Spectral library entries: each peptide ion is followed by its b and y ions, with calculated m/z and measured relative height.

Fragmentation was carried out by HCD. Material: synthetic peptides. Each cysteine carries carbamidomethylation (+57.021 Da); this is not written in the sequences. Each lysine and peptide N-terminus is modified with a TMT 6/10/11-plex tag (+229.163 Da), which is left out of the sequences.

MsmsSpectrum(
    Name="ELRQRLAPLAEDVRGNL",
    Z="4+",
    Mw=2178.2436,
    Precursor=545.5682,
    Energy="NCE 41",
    mass_to_charge=[132.10, 304.86, 314.70, 342.55, 359.21, 366.23, 378.73, 398.58, 436.28, 456.78, 459.27, 459.96, 472.30, 502.97, 548.84, 558.34, 569.99, 574.34, 597.37, 607.69, 653.91, 673.36, 683.39, 689.43, 753.95, 802.41, 811.46, 873.44, 986.53, 1083.58],
    height=[757, 2878, 909, 909, 4546, 2122, 303, 7271, 4092, 1515, 1061, 2424, 303, 2576, 909, 10000, 1364, 606, 1666, 1970, 2727, 3789, 454, 909, 757, 3333, 2424, 4546, 1061, 606],
    label=["y1", "b5+++", "b3++", "b6+++", "b1", "b7+++", "b4++", "b8+++", "b9+++", "b5++", "y4", "b10+++", "b2", "b11+++", "b7++", "y5", "y15+++", "b13+++", "b8++", "y16+++", "b9++", "y6", "b16+++", "b10++", "b11++", "y7", "b12++", "y8", "y9", "y10"]
)

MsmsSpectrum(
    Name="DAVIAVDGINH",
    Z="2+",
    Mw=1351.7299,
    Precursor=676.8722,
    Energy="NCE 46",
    mass_to_charge=[156.08, 270.12, 345.20, 416.23, 440.23, 515.30, 628.39, 699.42, 798.49, 913.52, 970.54],
    height=[10000, 2200, 3999, 6699, 200, 7900, 3701, 2300, 200, 300, 200],
    label=["y1", "y2", "b1", "b2", "y4", "b3", "b4", "b5", "b6", "b7", "b8"]
)

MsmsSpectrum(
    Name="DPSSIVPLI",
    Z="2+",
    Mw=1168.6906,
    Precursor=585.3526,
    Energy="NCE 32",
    mass_to_charge=[132.10, 245.19, 342.24, 345.20, 441.31, 616.31, 729.40, 828.47, 1038.60],
    height=[200, 1600, 7202, 1600, 300, 2600, 7202, 10000, 300],
    label=["y1", "y2", "y3", "b1", "y4", "b4", "b5", "b6", "b8"]
)

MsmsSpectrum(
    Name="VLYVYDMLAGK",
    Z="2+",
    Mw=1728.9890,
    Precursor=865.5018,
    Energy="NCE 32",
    mass_to_charge=[329.24, 376.28, 433.30, 442.32, 504.33, 605.39, 617.42, 704.45, 748.46, 863.49, 867.52, 982.54, 1026.55, 1113.59, 1125.62, 1226.67, 1288.68, 1297.71, 1354.73, 1401.76],
    height=[10000, 2900, 6299, 8599, 6099, 8901, 3000, 7300, 7598, 3701, 2100, 6802, 8101, 2800, 4700, 2900, 5298, 2100, 600, 5698],
    label=["b1", "y1", "y2", "b2", "y3", "b3", "y4", "b4", "y5", "y6", "b5", "b6", "y7", "b7", "y8", "b8", "y9", "b9", "b10", "y10"]
)

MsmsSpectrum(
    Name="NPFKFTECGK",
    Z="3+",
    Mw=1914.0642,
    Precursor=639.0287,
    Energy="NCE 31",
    mass_to_charge=[297.17, 344.21, 376.28, 433.30, 441.27, 473.30, 546.83, 588.33, 593.33, 597.36, 661.88, 664.38, 722.37, 737.91, 741.89, 770.41, 786.44, 823.42, 970.49],
    height=[100, 5098, 1000, 900, 200, 1801, 1600, 500, 2100, 1700, 2200, 700, 1200, 400, 800, 300, 10000, 1500, 1400],
    label=["y3++", "b1", "y1", "y2", "b2", "b4++", "b5++", "b3", "y3", "b6++", "b7++", "y7++", "y4", "y8++", "b8++", "b9++", "y9++", "y5", "y6"]
)

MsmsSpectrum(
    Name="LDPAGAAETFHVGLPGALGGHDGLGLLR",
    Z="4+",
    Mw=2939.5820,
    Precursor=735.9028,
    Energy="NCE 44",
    mass_to_charge=[175.12, 288.20, 343.25, 401.29, 440.75, 458.28, 469.26, 497.78, 554.32, 555.33, 571.39, 618.35, 626.37, 628.41, 666.87, 670.35, 683.39, 719.88, 743.44, 748.39, 754.43, 804.93, 825.47, 847.44, 880.50, 937.52, 954.51, 994.54, 1055.56, 1107.63, 1178.66, 1202.63, 1235.69, 1332.74, 1502.84],
    height=[3289, 411, 1781, 274, 1096, 10000, 137, 548, 548, 959, 548, 548, 1506, 9316, 1370, 1918, 4795, 548, 4246, 2192, 4932, 548, 2329, 274, 959, 1233, 3013, 4795, 2739, 1370, 411, 3013, 959, 2192, 685],
    label=["y1", "y2", "b1", "y3", "y8++", "b2", "y9++", "y10++", "y11++", "b3", "y5", "y13++", "b4", "y6", "y14++", "b11++", "b5", "b12++", "y7", "b13++", "b6", "b14++", "b7", "b25+++", "y8", "y9", "b8", "y10", "b9", "y11", "y12", "b10", "y13", "y14", "y16"]
)

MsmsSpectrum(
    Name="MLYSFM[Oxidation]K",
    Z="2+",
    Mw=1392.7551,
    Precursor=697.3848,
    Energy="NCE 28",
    mass_to_charge=[361.21, 376.28, 474.29, 637.36, 724.39, 757.41, 920.47],
    height=[10000, 2500, 10000, 5000, 2500, 5000, 2500],
    label=["b1", "y1", "b2", "b3", "b4", "y4", "y5"]
)

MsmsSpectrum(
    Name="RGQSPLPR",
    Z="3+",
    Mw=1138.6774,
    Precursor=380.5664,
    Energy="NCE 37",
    mass_to_charge=[175.12, 193.64, 222.15, 241.66, 272.17, 286.18, 329.70, 378.22, 385.26, 434.76, 443.29, 482.31, 569.34, 754.42],
    height=[10000, 700, 500, 1801, 5098, 1200, 3799, 2000, 1801, 2800, 2700, 6499, 1600, 1100],
    label=["y1", "b1++", "b2++", "y4++", "y2", "b3++", "b4++", "b5++", "y3", "b6++", "b2", "y4", "y5", "y7"]
)

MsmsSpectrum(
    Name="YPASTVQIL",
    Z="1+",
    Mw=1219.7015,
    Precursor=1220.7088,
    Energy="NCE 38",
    mass_to_charge=[132.10, 393.23, 490.29, 561.32, 648.36, 749.40, 828.48, 848.47, 976.53, 1089.61],
    height=[300, 10000, 1400, 2000, 2800, 3401, 100, 1700, 1600, 200],
    label=["y1", "b1", "b2", "b3", "b4", "b5", "y8", "b6", "b7", "b8"]
)

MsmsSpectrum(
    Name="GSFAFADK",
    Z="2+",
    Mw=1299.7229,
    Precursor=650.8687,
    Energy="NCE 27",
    mass_to_charge=[287.19, 374.22, 376.28, 491.30, 521.29, 562.34, 592.33, 709.41, 739.40, 780.45, 810.43, 925.46, 927.51, 1014.55],
    height=[800, 1200, 10000, 1100, 1400, 1801, 2200, 1600, 1300, 1300, 600, 6699, 800, 400],
    label=["b1", "b2", "y1", "y2", "b3", "y3", "b4", "y4", "b5", "y5", "b6", "b7", "y6", "y7"]
)

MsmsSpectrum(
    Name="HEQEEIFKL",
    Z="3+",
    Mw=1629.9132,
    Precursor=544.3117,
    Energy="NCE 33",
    mass_to_charge=[132.10, 248.64, 312.67, 318.72, 367.23, 377.19, 441.71, 489.36, 496.27, 498.25, 624.33, 636.43, 749.51, 753.37, 878.55, 882.42, 995.50, 1007.60],
    height=[400, 300, 3401, 200, 1500, 5400, 10000, 4700, 1899, 1000, 1100, 7100, 1801, 1000, 600, 2500, 400, 300],
    label=["y1", "b2++", "b3++", "y3++", "b1", "b4++", "b5++", "y2", "b2", "b6++", "b3", "y3", "y4", "b4", "y5", "b5", "b6", "y6"]
)

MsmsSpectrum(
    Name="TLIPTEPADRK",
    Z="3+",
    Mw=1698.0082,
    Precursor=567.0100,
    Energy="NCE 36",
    mass_to_charge=[266.69, 324.21, 331.22, 376.28, 408.25, 444.30, 472.77, 532.38, 557.39, 571.82, 628.36, 662.38, 684.91, 755.49, 815.49, 884.53, 944.54, 1045.58, 1142.64, 1167.65, 1255.72],
    height=[3701, 100, 1400, 900, 10000, 3401, 100, 500, 5498, 3501, 900, 300, 700, 600, 700, 1801, 100, 200, 2300, 300, 100],
    label=["y2++", "y3++", "b1", "y1", "y5++", "b2", "y6++", "y2", "b3", "y8++", "y9++", "b10++", "y10++", "b5", "y5", "b6", "y6", "y7", "y8", "b9", "y9"]
)

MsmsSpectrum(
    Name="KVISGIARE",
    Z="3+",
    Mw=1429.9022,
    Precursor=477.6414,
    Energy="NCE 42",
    mass_to_charge=[148.06, 294.22, 304.16, 343.75, 375.20, 400.29, 443.81, 472.32, 488.28, 528.86, 545.30, 564.38, 587.43, 632.34, 686.50, 745.42, 799.58, 844.49, 886.61, 943.63],
    height=[900, 4700, 500, 3401, 600, 2300, 3301, 10000, 300, 2500, 800, 1500, 700, 2800, 200, 1500, 200, 1400, 200, 500],
    label=["y1", "b1++", "y2", "b2++", "y3", "b3++", "b4++", "b5++", "y4", "b6++", "y5", "b7++", "b1", "y6", "b2", "y7", "b3", "y8", "b4", "b5"]
)